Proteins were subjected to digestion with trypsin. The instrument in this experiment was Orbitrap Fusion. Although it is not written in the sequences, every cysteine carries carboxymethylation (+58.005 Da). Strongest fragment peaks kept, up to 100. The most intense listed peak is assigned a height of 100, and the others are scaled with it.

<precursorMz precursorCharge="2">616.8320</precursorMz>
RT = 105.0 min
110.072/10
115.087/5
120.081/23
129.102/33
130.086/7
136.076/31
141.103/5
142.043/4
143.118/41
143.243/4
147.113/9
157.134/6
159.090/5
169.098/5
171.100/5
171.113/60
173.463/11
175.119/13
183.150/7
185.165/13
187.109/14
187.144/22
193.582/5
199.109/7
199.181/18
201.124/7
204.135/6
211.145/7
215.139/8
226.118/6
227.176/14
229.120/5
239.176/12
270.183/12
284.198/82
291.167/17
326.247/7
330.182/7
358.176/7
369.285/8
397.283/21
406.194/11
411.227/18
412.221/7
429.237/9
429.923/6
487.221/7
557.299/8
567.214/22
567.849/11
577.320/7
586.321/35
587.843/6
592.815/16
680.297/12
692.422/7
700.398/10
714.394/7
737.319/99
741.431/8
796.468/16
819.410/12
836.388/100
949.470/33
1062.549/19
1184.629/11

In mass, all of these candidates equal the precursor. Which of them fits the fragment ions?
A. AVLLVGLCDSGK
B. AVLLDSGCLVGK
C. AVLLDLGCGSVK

Choice A (AVLLVGLCDSGK). Series b and y, matched ions: 13 for A, 8 for B and 7 for C.

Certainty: very high
Peak labels: 129.10 y1-H2O | 130.09 y1-NH3 | 143.12 a2 | 147.11 y1 | 171.11 b2 | 187.11 y2-NH3 | 199.18 int(LL-CO) | 204.14 y2 | 227.18 int(LL) | 270.18 int(LVG) | 284.20 b3 | 291.17 y3 | 326.25 int(VLL) | 369.29 a4 | 397.28 b4 | 406.19 y4 | 567.21 y5 | 680.30 y6 | 737.32 y7 | 836.39 y8 | 949.47 y9 | 1062.55 y10